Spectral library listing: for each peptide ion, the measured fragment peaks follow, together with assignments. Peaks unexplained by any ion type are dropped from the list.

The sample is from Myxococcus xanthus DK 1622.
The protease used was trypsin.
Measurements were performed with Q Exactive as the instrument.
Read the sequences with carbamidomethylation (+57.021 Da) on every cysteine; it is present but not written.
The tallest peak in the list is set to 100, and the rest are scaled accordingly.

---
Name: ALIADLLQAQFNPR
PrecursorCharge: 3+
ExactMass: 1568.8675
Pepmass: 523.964
peaks:
- {mass_to_charge: 120.081, rel: 69, label: "imm(F)"}
- {mass_to_charge: 157.134, rel: 100, label: "a2"}
- {mass_to_charge: 175.119, rel: 38, label: "y1"}
- {mass_to_charge: 185.128, rel: 49, label: "b2"}
- {mass_to_charge: 242.150, rel: 14, label: "internal LQ"}
- {mass_to_charge: 255.145, rel: 11, label: "y2-NH3"}
- {mass_to_charge: 272.171, rel: 19, label: "y2"}
- {mass_to_charge: 298.213, rel: 11, label: "b3"}
- {mass_to_charge: 300.156, rel: 61, label: "internal IAD"}
- {mass_to_charge: 413.240, rel: 19, label: "internal LIAD"}
- {mass_to_charge: 484.273, rel: 12, label: "b5"}
- {mass_to_charge: 533.284, rel: 50, label: "y4"}
- {mass_to_charge: 661.341, rel: 50, label: "y5"}
- {mass_to_charge: 732.377, rel: 94, label: "y6"}
- {mass_to_charge: 860.442, rel: 41, label: "y7"}
Probability: 0.99